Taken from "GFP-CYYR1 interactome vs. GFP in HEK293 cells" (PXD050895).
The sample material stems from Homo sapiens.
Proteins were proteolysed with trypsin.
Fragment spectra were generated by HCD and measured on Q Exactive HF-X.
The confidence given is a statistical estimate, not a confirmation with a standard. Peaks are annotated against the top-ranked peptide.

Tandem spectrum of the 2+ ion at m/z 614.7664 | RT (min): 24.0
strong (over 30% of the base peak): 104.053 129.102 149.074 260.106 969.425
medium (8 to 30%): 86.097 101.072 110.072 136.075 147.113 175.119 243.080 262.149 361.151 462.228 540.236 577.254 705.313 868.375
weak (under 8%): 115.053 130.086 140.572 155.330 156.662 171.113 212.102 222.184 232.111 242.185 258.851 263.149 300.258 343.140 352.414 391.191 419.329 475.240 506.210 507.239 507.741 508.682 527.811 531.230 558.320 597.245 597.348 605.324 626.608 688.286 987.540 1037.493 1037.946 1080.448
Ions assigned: 175.119 -> y1 +R, 262.149 -> y2 +S, 391.191 -> y3 +E, 462.228 -> y4 +A, 577.254 -> y5 +D, 705.313 -> y6 +Q, 868.375 -> y7 +Y, 969.425 -> y8 +T, 260.106 -> b2 +MQ, 361.151 -> b3 +T, 688.286 -> y6-17, 1080.448 -> y9-17, 540.236 -> y9-18^2+, 243.080 -> b2-17, 343.140 -> b3-18, 232.111 -> a2, 101.072 -> immonium Q, 104.053 -> immonium M, 136.075 -> immonium Y
Leading candidate: MQTYQDAESR, probability 99%
Modifications: none
Molecular formula: C49H77N15O20S
Precursor error: -0.6 ppm
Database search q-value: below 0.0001
Organism: Homo sapiens
Neutral mass: 1227.518 Da